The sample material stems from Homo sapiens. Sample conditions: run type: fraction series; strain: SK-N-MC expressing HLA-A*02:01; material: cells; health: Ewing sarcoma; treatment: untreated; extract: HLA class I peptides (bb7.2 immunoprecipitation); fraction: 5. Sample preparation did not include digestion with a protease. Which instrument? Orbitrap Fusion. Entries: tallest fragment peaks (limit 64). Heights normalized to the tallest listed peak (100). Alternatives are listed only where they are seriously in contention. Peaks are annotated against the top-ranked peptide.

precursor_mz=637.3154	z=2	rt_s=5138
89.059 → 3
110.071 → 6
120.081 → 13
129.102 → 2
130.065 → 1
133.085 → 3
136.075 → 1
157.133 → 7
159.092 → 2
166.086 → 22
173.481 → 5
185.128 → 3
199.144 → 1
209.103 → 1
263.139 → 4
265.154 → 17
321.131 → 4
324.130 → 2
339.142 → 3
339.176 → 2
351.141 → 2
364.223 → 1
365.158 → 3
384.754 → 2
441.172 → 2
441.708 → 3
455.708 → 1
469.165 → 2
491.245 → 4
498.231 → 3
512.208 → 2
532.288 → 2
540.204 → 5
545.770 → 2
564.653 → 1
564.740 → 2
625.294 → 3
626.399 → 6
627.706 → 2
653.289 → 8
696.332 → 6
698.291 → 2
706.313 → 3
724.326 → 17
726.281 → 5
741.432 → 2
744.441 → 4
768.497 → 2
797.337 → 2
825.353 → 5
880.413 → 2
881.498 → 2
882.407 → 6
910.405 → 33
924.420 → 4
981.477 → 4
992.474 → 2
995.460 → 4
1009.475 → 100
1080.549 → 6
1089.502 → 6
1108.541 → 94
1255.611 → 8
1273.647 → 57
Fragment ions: 166.086 (y1), 265.154 (y2), 364.223 (y3), 1089.502 (y9), 185.128 (b2), 653.289 (b6), 724.326 (b7), 910.405 (b8), 455.708 (b8++), 1009.475 (b9), 1108.541 (b10), 532.288 (y4-H2O), 706.313 (b7-H2O), 545.770 (b10-H2O++), 157.133 (a2), 625.294 (a6), 696.332 (a7), 882.407 (a8), 981.477 (a9), 1080.549 (a10), 199.144 (int(VV)), 209.103 (int(HA)), 324.130 (int(DHA)), 469.165 (int(SEDH)), 110.071 (immonium H), 120.081 (immonium F), 159.092 (immonium W)
Sequence: ALSEDHAWVVF (confidence 0.99)
Modifications: none
Molecular formula: C60H84N14O17
Monoisotopic mass: 1272.6139 Da
Precursor error: +1.9 ppm
Share of listed intensity explained: 69%
Bonds covered: 6 of 10
Organism: Homo sapiens
Order taken from the database: A1-L2, S3-H6